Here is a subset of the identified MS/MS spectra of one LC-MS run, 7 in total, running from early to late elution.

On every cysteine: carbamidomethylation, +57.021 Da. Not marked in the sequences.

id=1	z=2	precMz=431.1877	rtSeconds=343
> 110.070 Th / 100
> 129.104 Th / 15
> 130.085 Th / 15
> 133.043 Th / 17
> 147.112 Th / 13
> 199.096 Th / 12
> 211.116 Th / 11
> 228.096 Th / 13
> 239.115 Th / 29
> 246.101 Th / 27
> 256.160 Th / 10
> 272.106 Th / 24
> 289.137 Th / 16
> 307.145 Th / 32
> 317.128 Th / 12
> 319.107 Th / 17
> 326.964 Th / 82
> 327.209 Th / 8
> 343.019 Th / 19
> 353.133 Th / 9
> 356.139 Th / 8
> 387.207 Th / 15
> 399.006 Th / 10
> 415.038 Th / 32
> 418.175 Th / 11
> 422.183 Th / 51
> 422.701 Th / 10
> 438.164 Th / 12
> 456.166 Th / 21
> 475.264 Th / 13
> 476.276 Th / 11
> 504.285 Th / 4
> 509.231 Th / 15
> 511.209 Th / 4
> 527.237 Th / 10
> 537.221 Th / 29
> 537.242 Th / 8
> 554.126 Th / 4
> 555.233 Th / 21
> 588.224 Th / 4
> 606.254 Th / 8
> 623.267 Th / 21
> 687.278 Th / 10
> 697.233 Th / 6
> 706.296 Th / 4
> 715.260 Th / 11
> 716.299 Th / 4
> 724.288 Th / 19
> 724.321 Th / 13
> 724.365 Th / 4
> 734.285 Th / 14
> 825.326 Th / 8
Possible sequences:
1) HTCGVCK | 0.99
Monoisotopic mass: 860.3633 Da
Annotated peaks:
147.112: y1
307.145: y2
623.267: y5
724.321: y6
239.115: b2
456.166: b4
555.233: b5
715.260: b6
129.104: y1-H2O
130.085: y1-NH3
289.137: y2-H2O
606.254: y5-NH3
706.296: y6-H2O
438.164: b4-H2O
537.221: b5-H2O
211.116: a2
527.237: a5
687.278: a6
422.183: parent-H2O 2+
317.128: internal CGV
319.107: internal TCG
418.175: internal TCGV
110.070: H immonium
133.043: C(cam) immonium

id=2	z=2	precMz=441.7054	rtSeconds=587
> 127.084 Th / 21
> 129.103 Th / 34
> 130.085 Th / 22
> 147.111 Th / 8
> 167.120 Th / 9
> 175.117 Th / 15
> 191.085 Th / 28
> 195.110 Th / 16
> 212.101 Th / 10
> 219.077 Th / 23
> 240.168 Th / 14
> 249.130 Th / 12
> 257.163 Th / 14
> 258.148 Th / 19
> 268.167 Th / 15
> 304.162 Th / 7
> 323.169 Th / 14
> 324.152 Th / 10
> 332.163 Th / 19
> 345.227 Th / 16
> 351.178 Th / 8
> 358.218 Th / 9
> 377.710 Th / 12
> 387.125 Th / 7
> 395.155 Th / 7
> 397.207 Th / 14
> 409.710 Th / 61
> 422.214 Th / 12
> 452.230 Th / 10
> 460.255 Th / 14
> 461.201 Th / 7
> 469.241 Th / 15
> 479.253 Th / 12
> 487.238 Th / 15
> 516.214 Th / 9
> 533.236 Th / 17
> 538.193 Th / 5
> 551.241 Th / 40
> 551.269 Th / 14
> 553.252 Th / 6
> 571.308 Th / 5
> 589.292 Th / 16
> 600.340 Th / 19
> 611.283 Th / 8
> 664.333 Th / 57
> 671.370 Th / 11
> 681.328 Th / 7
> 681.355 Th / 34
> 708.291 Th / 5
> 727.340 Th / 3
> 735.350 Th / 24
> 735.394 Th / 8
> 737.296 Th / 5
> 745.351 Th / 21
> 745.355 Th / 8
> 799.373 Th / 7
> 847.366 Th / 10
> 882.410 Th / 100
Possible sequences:
1) M[+15.9949]ALEM[+15.9949]QK | 0.99
Monoisotopic mass: 881.3987 Da
Annotated peaks:
147.111: y1
422.214: y3
551.241: y4
664.333: y5
735.350: y6
219.077: b2
332.163: b3
461.201: b4
129.103: y1-H2O
130.085: y1-NH3
257.163: y2-H2O
258.148: y2-NH3
533.236: y4-H2O
324.152: y5-NH3 2+
671.370: y6-CH4SO
268.167: b3-CH4SO
397.207: b4-CH4SO
191.085: a2
304.162: a3
409.710: parent-CH4SO 2+

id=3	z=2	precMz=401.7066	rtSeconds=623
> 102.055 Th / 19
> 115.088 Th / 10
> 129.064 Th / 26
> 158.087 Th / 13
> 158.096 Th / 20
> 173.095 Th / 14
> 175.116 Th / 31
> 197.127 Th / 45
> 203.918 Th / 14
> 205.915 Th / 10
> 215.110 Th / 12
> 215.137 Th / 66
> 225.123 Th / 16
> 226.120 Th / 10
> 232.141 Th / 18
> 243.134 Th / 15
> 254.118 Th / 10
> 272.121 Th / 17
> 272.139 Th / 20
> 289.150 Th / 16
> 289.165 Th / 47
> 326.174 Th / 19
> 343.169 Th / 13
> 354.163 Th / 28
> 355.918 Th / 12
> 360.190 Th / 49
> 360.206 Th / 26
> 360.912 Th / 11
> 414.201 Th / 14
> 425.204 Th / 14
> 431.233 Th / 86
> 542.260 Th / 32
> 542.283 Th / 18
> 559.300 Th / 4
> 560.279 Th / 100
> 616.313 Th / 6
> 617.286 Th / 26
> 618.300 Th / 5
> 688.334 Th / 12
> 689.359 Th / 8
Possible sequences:
1) EIEAAGGR | 0.99
Monoisotopic mass: 801.3981 Da
Annotated peaks:
175.116: y1
232.141: y2
289.165: y3
360.206: y4
431.233: y5
560.279: y6
243.134: b2
158.096: y1-NH3
215.110: y2-NH3
272.139: y3-NH3
343.169: y4-NH3
414.201: y5-NH3
542.260: y6-H2O
272.121: y6-NH3 2+
225.123: b2-H2O
354.163: b3-H2O
425.204: b4-H2O
102.055: a1
215.137: a2
129.064: internal AG

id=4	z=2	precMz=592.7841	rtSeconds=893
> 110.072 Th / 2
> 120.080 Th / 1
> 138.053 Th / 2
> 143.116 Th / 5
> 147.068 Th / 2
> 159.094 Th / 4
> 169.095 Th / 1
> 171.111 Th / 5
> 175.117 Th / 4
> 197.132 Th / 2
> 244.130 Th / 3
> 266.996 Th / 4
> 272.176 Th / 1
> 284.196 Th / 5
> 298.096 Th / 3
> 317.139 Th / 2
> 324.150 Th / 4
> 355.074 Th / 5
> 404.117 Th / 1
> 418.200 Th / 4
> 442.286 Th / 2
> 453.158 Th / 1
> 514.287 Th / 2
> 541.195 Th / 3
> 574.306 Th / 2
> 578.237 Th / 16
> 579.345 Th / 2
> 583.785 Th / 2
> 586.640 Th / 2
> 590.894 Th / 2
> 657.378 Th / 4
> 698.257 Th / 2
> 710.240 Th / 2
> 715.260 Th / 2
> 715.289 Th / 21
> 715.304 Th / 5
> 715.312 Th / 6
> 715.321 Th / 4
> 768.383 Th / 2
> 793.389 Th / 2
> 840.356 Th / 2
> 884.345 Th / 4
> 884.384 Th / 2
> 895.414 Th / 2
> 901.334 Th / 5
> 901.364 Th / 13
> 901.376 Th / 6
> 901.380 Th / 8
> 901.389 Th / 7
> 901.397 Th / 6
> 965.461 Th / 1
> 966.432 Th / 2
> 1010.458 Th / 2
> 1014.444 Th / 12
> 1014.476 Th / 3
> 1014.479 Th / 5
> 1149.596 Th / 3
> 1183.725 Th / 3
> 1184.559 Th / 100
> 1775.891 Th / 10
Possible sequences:
1) AVLWHCQDR | 0.99
Monoisotopic mass: 1183.5557 Da
Annotated peaks:
175.117: y1
418.200: y3
578.237: y4
715.289: y5
901.376: y6
1014.444: y7
171.111: b2
284.196: b3
895.414: b7
1010.458: b8
698.257: y5-NH3
884.345: y6-NH3
143.116: a2
583.785: parent-H2O 2+
1184.559: parent
404.117: internal CQD
110.072: H immonium
159.094: W immonium

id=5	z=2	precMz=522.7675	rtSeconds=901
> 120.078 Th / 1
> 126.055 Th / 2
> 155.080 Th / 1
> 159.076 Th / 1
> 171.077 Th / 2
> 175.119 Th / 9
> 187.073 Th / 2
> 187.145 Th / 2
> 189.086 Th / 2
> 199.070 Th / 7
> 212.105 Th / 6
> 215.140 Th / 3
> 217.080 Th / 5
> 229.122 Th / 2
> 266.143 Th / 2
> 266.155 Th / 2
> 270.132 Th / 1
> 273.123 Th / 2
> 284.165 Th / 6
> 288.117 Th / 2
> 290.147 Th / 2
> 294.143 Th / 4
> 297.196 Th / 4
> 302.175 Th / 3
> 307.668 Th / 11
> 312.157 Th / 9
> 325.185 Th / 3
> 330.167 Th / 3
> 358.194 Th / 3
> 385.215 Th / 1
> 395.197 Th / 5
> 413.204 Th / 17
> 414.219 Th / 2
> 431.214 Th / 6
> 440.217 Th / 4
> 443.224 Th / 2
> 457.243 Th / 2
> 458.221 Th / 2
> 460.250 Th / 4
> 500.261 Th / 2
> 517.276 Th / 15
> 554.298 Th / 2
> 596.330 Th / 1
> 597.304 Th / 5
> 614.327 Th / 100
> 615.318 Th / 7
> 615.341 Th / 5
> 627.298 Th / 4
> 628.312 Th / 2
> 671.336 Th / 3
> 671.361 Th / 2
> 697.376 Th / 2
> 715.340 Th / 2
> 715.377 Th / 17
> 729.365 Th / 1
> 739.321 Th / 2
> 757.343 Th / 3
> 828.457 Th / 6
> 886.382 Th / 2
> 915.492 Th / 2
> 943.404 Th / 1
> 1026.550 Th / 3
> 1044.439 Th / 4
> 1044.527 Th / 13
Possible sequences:
1) ESITPGGIDR | 0.99
Monoisotopic mass: 1043.5247 Da
Annotated peaks:
175.119: y1
290.147: y2
460.250: y4
517.276: y5
614.327: y6
307.668: y6 2+
715.377: y7
358.194: y7 2+
828.457: y8
915.492: y9
217.080: b2
330.167: b3
431.214: b4
273.123: y2-NH3
385.215: y3-H2O
443.224: y4-NH3
597.304: y6-NH3
697.376: y7-H2O
199.070: b2-H2O
312.157: b3-H2O
413.204: b4-H2O
189.086: a2
302.175: a3
1044.527: parent
155.080: internal PG
187.145: internal IT-CO
212.105: internal PGG
215.140: internal IT
229.122: internal ID
325.185: internal PGGI
440.217: internal PGGID
615.341: y6 isotope

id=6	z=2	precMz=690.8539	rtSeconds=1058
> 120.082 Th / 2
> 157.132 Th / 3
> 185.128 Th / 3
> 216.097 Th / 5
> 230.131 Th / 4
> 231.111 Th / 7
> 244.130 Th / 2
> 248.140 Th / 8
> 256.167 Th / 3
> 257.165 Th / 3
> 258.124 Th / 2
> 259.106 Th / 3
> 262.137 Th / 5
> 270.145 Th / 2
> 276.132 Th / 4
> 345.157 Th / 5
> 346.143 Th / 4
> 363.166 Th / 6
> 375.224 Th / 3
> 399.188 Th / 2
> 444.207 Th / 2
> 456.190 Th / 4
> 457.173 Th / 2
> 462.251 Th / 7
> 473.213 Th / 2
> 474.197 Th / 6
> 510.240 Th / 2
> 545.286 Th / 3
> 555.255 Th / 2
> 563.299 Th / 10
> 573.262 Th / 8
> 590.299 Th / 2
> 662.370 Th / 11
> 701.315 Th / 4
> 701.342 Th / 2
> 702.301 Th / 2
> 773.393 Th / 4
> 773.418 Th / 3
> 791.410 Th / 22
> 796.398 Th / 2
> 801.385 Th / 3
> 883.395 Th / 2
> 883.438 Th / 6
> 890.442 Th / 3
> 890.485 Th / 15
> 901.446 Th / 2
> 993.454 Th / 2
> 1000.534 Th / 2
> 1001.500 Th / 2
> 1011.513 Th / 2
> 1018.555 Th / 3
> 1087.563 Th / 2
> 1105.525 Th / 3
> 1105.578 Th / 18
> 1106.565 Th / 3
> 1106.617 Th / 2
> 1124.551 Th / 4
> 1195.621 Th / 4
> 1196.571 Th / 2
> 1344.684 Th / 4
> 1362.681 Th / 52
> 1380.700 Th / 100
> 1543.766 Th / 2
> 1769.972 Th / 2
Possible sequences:
1) QFSQVEVTSIDK | 0.99
Monoisotopic mass: 1379.6933 Da
Annotated peaks:
262.137: y2
375.224: y3
462.251: y4
563.299: y5
662.370: y6
791.410: y7
890.485: y8
1018.555: y9
1105.578: y10
276.132: b2
363.166: b3
590.299: b5
244.130: y2-H2O
545.286: y5-H2O
773.393: y7-H2O
1000.534: y9-H2O
1001.500: y9-NH3
1087.563: y10-H2O
258.124: b2-H2O
259.106: b2-NH3
345.157: b3-H2O
346.143: b3-NH3
473.213: b4-H2O
474.197: b4-NH3
573.262: b5-NH3
701.315: b6-H2O
702.301: b6-NH3
801.385: b7-NH3
901.446: b8-H2O
248.140: a2
1380.700: parent
216.097: internal SQ
444.207: internal SQVE
120.082: F immonium
1106.565: y10 isotope

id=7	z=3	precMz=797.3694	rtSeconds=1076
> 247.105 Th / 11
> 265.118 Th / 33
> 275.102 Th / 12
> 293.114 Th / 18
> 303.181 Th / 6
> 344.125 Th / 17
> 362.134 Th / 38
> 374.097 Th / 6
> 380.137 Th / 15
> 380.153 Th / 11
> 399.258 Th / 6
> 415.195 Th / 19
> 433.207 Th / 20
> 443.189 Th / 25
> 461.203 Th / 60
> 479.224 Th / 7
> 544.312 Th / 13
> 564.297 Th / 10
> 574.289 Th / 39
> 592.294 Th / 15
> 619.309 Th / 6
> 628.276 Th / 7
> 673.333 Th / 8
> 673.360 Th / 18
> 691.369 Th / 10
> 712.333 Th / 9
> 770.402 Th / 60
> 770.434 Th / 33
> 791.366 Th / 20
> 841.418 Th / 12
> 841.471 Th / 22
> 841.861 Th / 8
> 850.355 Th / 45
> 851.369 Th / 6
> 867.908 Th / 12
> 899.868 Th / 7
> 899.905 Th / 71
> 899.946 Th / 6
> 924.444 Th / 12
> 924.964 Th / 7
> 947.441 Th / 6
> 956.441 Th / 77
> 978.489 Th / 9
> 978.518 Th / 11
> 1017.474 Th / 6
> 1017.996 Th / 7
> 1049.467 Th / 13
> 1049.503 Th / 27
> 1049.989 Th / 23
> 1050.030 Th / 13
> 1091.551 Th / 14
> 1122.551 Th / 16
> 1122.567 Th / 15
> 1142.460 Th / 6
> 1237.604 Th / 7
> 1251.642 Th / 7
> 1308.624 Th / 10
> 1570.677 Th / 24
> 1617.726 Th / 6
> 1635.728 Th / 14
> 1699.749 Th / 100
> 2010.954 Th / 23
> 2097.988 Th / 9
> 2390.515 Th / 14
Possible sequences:
1) EYSVLVEM[+15.9949]DADGSHAPEQLQR | 0.99
Monoisotopic mass: 2389.0856 Da
Annotated peaks:
303.181: y2
544.312: y4
673.360: y5
770.402: y6
841.471: y7
978.518: y8
1122.567: y10
1237.604: y11
619.309: y11 2+
1308.624: y12
712.333: y13 2+
1570.677: y14
1699.749: y15
850.355: y15 2+
899.905: y16 2+
956.441: y17 2+
2010.954: y18
2097.988: y19
1049.503: y19 2+
293.114: b2
380.153: b3
479.224: b4
592.294: b5
691.369: b6
1635.728: y15-CH4SO
841.861: y15-NH3 2+
867.908: y16-CH4SO 2+
924.444: y17-CH4SO 2+
947.441: y17-H2O 2+
1122.551: y20-NH3 2+
275.102: b2-H2O
362.134: b3-H2O
461.203: b4-H2O
574.289: b5-H2O
265.118: a2
564.297: a5
791.366: parent-H2O 3+
399.258: internal SVLV
1049.989: y19 2+ isotope

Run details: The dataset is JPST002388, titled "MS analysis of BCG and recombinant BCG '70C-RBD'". Experimental condition: organism: Mycobacterium bovis BCG; medium: Sauton medium; extract: SDS-PAGE gel band, in-gel trypsin digest. Cleaved with trypsin. MS used: TripleTOF 5600.